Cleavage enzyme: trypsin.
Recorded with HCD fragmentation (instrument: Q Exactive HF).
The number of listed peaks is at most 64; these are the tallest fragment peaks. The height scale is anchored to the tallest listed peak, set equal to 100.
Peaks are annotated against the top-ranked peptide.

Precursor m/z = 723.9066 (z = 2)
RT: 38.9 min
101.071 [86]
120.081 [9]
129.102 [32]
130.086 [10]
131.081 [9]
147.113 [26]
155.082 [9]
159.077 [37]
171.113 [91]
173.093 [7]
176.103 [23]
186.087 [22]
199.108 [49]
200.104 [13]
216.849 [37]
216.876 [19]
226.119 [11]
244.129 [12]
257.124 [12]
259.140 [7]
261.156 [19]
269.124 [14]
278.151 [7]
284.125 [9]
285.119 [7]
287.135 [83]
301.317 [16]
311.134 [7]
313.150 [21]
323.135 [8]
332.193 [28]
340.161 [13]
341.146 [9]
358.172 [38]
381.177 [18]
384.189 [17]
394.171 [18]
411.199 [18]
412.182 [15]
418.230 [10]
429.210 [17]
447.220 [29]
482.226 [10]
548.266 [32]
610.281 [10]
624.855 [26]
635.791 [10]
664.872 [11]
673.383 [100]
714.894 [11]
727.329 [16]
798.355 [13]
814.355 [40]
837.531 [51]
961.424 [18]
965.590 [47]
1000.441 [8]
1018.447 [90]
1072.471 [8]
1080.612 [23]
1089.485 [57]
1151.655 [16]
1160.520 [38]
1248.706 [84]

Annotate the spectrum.
mz,ion
147.113,y1
837.531,y7
965.590,y9
1080.612,y10
1151.655,y11
1248.706,y12
624.855,y12^2
673.383,y13^2
199.108,b2
482.226,b5
610.281,b7
129.102,y1-H2O
130.086,y1-NH3
664.872,y13-NH3^2
278.151,b3-H2O
171.113,a2
226.119,GAP internal
284.125,PAN[Deamidated] internal
341.146,PAN[Deamidated]G internal
381.177,PPAN[Deamidated] internal
412.182,PAN[Deamidated]GA internal
101.071,Q immonium

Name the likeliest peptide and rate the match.
  TPPAN[Deamidated]GAPPRVLQK: 98%